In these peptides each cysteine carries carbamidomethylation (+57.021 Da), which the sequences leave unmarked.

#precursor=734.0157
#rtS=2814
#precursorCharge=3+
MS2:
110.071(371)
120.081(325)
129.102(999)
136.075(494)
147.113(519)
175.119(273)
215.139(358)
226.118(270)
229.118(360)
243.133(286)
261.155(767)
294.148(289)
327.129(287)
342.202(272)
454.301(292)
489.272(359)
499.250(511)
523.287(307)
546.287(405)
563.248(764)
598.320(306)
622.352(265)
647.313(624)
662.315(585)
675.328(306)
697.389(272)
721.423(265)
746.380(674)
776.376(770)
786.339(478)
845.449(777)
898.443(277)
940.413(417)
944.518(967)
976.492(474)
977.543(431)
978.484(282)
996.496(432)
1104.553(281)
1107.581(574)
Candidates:
- IETDHW(kyn)PGPPSFAVVGPDM(ox)K (0.35)
- none of these (0.65)
What each peak is: 147.113 -> y1, 294.148 -> y2, 563.248 -> y5, 662.315 -> y6, 243.133 -> b2, 786.339 -> b6, 940.413 -> b8, 129.102 -> y1-H2O, 499.250 -> y5-CH4SO, 598.320 -> y6-CH4SO, 697.389 -> y7-CH4SO, 215.139 -> a2, 110.071 -> Imm-H, 120.081 -> Imm-F

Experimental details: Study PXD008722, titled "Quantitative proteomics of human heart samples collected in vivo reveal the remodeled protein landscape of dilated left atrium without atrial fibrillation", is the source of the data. Taxonomy: Homo sapiens. Conditions of this sample: material: right atrium biopsy; clinical group: mitral valve regurgitation; fraction: 11. The proteins underwent trypsin digestion. Mass spectrometer Q Exactive, fragmentation HCD.